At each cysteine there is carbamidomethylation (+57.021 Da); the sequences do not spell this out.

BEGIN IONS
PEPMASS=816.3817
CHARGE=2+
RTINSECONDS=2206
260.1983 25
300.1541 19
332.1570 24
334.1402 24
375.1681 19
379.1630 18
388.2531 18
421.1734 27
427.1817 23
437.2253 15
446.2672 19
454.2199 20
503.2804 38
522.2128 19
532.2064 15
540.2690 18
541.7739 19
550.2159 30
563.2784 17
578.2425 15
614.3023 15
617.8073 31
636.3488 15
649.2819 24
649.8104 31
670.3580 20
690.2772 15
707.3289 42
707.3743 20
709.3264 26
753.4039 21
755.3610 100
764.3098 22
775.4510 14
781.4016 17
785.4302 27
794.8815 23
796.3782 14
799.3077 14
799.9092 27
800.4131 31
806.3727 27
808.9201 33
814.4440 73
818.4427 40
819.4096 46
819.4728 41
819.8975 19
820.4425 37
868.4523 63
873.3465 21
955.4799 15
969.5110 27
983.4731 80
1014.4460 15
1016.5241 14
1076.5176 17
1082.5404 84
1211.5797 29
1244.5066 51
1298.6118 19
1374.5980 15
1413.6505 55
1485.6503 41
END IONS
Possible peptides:
#1 FADSEVDLHDDLQK - 99%
PTMs: none
Formula: C70H106N18O27
Calculated monoisotopic mass: 1630.7475 Da
Bond coverage: 11 of 13
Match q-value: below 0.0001
Peak assignments:
- 388.2531: y3+
- 503.2804: y4+
- 755.3610: y6+
- 868.4523: y7+
- 983.4731: y8+
- 1082.5404: y9+
- 541.7739: y9++
- 1211.5797: y10+
- 1298.6118: y11+
- 649.8104: y11++
- 1413.6505: y12+
- 707.3289: y12++
- 334.1402: b3+
- 421.1734: b4+
- 550.2159: b5+
- 649.2819: b6+
- 764.3098: b7+
- 1014.4460: b9+
- 1244.5066: b11+
- 1485.6503: b13+
- 532.2064: b5-H2O+

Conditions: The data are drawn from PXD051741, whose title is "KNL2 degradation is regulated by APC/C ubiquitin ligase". Species of origin: Arabidopsis thaliana. Experimental condition: extract: IgG bead affinity purification, in-gel tryptic digest. The digest was prepared with trypsin. Mass spectrometer: maXis.